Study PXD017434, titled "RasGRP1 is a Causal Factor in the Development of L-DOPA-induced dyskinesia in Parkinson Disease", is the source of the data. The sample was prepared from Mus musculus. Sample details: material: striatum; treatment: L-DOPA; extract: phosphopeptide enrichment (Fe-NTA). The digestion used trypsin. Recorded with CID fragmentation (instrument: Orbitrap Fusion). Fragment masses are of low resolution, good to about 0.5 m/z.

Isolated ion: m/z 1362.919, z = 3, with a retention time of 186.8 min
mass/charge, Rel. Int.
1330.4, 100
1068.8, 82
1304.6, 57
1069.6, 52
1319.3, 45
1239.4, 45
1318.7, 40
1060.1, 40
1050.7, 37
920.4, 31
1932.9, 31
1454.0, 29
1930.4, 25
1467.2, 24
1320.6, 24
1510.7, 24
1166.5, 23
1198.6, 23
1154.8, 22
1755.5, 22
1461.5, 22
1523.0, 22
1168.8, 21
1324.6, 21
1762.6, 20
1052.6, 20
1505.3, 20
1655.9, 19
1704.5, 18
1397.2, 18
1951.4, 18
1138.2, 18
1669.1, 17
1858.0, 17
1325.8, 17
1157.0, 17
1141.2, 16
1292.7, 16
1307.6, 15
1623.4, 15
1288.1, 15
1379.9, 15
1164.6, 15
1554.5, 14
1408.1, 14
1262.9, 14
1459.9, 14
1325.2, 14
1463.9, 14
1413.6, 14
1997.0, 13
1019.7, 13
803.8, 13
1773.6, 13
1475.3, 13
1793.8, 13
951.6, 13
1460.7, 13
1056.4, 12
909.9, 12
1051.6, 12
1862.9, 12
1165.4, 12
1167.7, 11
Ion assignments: y7 = 1050.7, y8 = 1164.6, y10 = 1292.7, y12 = 1463.9, y19++ = 1068.8, y29++ = 1669.1, y30++ = 1704.5, b8 = 1166.5, b26++ = 1461.5, b15-H2O = 1932.9, b31++ or b13-NH3 = 1762.6, precursor-H3PO4+++ = 1330.4, y7 13C = 1051.6, y8 13C = 1165.4, b8 13C = 1167.7
Leading candidate: [TMT6plex]-GQTYATEWSDDES[Phospho]GNPFGGNEANGGANPFEDDAK[TMT6plex] with an M+1 precursor (0.25); [TMT6plex]-GQTYATEWS[Phospho]DDESGNPFGGNEANGGANPFEDDAK[TMT6plex] with an M+1 precursor (0.25); [TMT6plex]-GQT[Phospho]YATEWSDDESGNPFGGNEANGGANPFEDDAK[TMT6plex] with an M+1 precursor (0.15); [TMT6plex]-GQTYAT[Phospho]EWSDDESGNPFGGNEANGGANPFEDDAK[TMT6plex] with an M+1 precursor (0.10)